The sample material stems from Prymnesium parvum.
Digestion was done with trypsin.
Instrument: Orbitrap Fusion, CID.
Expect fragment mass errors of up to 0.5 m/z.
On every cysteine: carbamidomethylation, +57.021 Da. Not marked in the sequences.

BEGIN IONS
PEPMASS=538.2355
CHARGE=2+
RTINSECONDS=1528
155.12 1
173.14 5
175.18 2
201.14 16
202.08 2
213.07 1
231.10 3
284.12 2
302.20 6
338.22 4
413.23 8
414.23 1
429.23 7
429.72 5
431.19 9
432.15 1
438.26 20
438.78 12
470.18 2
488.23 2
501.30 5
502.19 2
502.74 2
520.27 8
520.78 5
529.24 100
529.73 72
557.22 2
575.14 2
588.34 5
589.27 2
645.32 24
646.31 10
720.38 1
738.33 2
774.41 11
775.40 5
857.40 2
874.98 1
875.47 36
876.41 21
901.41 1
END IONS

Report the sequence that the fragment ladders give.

Precursor record: m/z 538.2355 | charge 2+ | neutral mass 1074.456 Da.

The y ions, taken from the C-terminus, build up from water plus a proton (19.018):
y1 175.18: +156.16 = R
y2 338.22: +163.04 = Y
y3 501.30: +163.08 = Y
y4 588.34: +87.04 = S
y5 645.32: +56.98 = G
y6 774.41: +129.09 = E
y7 875.47: +101.06 = T
Last y ion to whole peptide (MH+): 199.99 = a gap consistent with A + E, or L/I + S, or T + V

b ions, from the N-terminus, starting at a proton (1.007):
b2 201.14: +200.13 = a gap consistent with A + E, or L/I + S, or T + V
b3 302.20: +101.06 = T
b4 431.19: +128.99 = E
b5 488.23: +57.04 = G
b7 738.33: +250.10 = a gap consistent with H + L/I, or S + Y
b8 901.41: +163.08 = Y
From the last b ion up to MH+ less water: 156.04 = R

Combined: <200.13>TEGSYYR. These steps give only the mass of each gap.

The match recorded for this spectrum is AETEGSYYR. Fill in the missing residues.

- AE: calculated 200.080, observed 200.13
The peptide's calculated mass is 1074.462 Da.

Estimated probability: 0.99
Identified fragments: 173.14 -> a2, 175.18 -> y1, 201.14 -> b2, 302.20 -> b3, 338.22 -> y2, 413.23 -> b4-18, 414.23 -> b4-18 isotope, 429.23 -> y7-18^2, 431.19 -> b4, 432.15 -> b4 isotope, 438.26 -> y7^2, 488.23 -> b5, 501.30 -> y3, 502.19 -> y3 isotope, 529.24 -> precursor-18^2, 588.34 -> y4, 589.27 -> y4 isotope, 645.32 -> y5, 646.31 -> y5 isotope, 738.33 -> b7, 774.41 -> y6, 775.40 -> y6 isotope, 875.47 -> y7, 876.41 -> y7 isotope, 901.41 -> b8